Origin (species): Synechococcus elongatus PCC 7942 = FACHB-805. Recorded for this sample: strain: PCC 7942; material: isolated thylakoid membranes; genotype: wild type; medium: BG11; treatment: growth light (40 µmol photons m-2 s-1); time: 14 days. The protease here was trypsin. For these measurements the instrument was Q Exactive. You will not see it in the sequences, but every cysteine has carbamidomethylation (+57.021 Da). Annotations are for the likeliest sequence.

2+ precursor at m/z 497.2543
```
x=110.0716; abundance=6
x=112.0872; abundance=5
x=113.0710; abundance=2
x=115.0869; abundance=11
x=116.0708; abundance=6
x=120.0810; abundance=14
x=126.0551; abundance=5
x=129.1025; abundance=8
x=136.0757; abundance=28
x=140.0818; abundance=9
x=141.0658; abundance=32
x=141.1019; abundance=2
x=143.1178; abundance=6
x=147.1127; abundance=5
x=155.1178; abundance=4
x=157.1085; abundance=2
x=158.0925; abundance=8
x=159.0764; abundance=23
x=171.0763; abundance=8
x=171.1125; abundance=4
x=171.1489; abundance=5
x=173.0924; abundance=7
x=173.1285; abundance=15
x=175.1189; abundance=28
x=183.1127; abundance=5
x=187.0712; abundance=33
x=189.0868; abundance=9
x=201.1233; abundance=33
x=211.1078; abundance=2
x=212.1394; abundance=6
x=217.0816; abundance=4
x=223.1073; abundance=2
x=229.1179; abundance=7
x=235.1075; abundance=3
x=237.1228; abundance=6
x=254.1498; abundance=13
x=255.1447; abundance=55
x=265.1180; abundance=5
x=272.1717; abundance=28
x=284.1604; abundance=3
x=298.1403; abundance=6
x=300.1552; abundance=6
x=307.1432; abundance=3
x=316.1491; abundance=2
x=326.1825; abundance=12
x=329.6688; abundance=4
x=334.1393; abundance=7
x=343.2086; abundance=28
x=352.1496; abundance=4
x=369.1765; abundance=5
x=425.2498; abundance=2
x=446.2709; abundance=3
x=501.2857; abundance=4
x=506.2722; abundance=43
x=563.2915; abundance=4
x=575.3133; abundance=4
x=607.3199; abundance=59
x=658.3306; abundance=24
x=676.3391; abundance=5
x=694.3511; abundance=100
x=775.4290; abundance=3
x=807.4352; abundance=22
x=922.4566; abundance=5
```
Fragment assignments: 175.1189 is y1 +R, 272.1717 is y2 +P, 343.2086 is y3 +A, 506.2722 is y4 +Y, 607.3199 is y5 +T, 694.3511 is y6 +S, 807.4352 is y7 +L, 922.4566 is y8 +D, 187.0712 is b2 +AD, 300.1552 is b3 +L, 157.1085 is y1-H2O, 158.0925 is y1-NH3, 255.1447 is y2-NH3, 326.1825 is y3-NH3, 676.3391 is y6-H2O, 369.1765 is b4-H2O, 159.0764 is a2, 171.0763 is internal ST-H2O, 173.1285 is internal LS-CO, 183.1127 is internal LS-H2O, 189.0868 is internal ST, 201.1233 is internal LS, 229.1179 is internal DL, 235.1075 is internal YA, 237.1228 is internal TY-CO, 265.1180 is internal TY, 298.1403 is internal DLS-H2O, 316.1491 is internal DLS, 334.1393 is internal STY-H2O, 352.1496 is internal STY, 112.0872 is immonium R-NH3, 136.0757 is immonium Y
Best hit: ADLSTYAPR 99%
Modifications: none
Formula: C43H68N12O15
Share of listed intensity explained: 75%
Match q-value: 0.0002
Order taken from the database: none